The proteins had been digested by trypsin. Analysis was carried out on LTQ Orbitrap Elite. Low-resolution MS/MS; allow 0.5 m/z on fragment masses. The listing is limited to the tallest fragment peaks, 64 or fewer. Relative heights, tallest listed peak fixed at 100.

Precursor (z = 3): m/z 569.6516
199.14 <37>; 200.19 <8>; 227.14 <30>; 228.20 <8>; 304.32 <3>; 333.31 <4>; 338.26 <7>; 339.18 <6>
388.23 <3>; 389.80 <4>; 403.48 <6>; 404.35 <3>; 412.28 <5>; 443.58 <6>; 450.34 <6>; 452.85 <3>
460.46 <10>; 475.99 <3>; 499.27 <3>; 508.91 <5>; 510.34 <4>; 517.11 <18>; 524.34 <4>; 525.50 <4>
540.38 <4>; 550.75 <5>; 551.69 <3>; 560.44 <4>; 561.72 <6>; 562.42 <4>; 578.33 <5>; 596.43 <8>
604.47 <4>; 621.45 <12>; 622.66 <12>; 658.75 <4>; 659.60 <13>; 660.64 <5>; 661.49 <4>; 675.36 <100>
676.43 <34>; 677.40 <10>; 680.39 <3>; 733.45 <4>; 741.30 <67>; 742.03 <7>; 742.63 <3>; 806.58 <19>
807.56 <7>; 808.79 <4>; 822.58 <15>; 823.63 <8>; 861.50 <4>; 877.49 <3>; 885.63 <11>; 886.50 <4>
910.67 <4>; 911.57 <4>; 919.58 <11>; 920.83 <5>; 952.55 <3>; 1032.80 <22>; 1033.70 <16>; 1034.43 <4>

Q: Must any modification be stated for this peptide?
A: Yes (oxidation on M13).

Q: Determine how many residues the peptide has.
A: 14 residues in total.

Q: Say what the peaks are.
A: 450.34 (y3+ +QM[+15.9949]R), 578.33 (y4+ +Q), 675.36 (y5+ +P), 885.63 (y7+ +PL), 741.30 (y12++), 227.14 (b2+ +IL), 659.60 (b6+), 822.58 (b7+ +Y), 919.58 (b8+ +P), 460.46 (b8++), 1032.80 (b9+ +L), 517.11 (b9++), 199.14 (a2+), 660.64 (b6+ isotope), 676.43 (y5+ isotope), 823.63 (b7+ isotope), 886.50 (y7+ isotope), 1033.70 (b9+ isotope)

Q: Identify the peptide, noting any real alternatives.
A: ILPVHVYPLPQQM[+15.9949]R, 99%

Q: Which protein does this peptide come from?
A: Caprin family member 2 (Caprin2, A0ABK0M449), residues 976 to 989; the same sequence is also encoded elsewhere (other genes: 1).

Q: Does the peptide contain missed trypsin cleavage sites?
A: Zero missed sites.

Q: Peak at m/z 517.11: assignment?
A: You are looking at b9++ at m/z 517.11, which corresponds to the first 9 residues (ILPVHVYPL), charge 2+.

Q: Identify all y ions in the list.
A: y3, y4, y5, y7 and y12.